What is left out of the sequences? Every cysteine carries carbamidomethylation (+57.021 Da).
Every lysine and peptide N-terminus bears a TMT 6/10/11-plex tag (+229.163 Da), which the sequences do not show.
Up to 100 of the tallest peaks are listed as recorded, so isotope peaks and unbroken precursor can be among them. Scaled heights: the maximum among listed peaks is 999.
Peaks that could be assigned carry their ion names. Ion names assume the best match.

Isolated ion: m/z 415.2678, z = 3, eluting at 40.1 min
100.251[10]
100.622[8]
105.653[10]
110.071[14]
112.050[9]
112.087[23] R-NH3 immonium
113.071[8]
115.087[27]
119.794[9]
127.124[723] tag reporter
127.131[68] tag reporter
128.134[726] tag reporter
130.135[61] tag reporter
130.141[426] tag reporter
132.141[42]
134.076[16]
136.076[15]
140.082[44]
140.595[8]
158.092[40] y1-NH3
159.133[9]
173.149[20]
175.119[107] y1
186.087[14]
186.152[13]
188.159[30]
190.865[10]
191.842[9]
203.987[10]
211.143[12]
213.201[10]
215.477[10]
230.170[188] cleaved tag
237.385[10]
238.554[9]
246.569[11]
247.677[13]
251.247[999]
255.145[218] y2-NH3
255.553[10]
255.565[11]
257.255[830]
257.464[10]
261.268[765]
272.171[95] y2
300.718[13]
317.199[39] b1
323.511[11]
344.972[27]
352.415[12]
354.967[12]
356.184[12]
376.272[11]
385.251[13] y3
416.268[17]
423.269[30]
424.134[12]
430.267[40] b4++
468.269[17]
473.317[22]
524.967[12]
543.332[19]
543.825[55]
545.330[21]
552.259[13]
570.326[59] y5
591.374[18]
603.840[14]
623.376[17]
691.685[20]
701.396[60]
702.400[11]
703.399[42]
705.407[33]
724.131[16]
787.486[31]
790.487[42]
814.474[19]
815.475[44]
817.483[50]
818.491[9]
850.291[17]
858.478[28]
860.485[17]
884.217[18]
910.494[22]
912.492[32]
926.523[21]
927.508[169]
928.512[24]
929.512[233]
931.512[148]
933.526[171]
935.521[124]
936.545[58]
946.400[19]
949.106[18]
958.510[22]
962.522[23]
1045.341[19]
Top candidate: SKGQLPR [90%]
Modifications: only the fixed ones
Error: +0.1 ppm
Explained intensity: 36%
Cleavages seen: 5 of 6
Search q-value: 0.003
From protein: E1 ubiquitin-activating enzyme (MGAL_10B049942, A0A8B6GA17)
Organism: Mytilus galloprovincialis
Neutral mass: 1242.782 Da

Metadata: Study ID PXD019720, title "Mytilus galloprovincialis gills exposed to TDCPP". The sample is from Mytilus galloprovincialis. Proteolysis was carried out with trypsin. For these measurements the instrument was LTQ Orbitrap Elite.